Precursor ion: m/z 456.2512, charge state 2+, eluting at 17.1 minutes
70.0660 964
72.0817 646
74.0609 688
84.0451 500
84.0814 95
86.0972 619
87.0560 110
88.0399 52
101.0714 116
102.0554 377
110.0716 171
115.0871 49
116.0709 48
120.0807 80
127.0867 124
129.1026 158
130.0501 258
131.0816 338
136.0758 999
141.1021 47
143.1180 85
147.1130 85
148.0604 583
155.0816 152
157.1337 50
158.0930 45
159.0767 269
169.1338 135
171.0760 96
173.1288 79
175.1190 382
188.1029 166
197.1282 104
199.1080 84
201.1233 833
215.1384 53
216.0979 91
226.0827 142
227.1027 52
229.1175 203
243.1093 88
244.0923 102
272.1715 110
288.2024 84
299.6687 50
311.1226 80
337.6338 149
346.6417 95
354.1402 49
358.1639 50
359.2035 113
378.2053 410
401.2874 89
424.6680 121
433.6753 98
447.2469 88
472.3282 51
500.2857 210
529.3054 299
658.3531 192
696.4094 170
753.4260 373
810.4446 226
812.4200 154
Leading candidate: VGPEGLSPR
Reliability: 99%
Alternatives: none close
Calculated mass: 910.4872 Da
Matched intensity: 37%
Cleavages seen: 7 of 8
Taxon: Myxococcus xanthus
Neutral mass: 910.488 Da
Order not shown by the fragments: G5-L6
Peak labels: 175.1190 -> y1, 272.1715 -> y2, 359.2035 -> y3, 529.3054 -> y5, 658.3531 -> y6, 378.2053 -> y7 2+, 812.4200 -> y8, 158.0930 -> y1-NH3, 129.1026 -> a2, 447.2469 -> p-H2O 2+, 70.0660 -> imm P, 72.0817 -> imm V, 84.0451 -> imm E-H2O, 86.0972 -> imm L/I, 102.0554 -> imm E

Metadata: Biological source: Myxococcus xanthus DK 1622. Sample conditions: strain: DK1622 derivative. Digestion of the proteins employed trypsin. Data were collected on Q Exactive.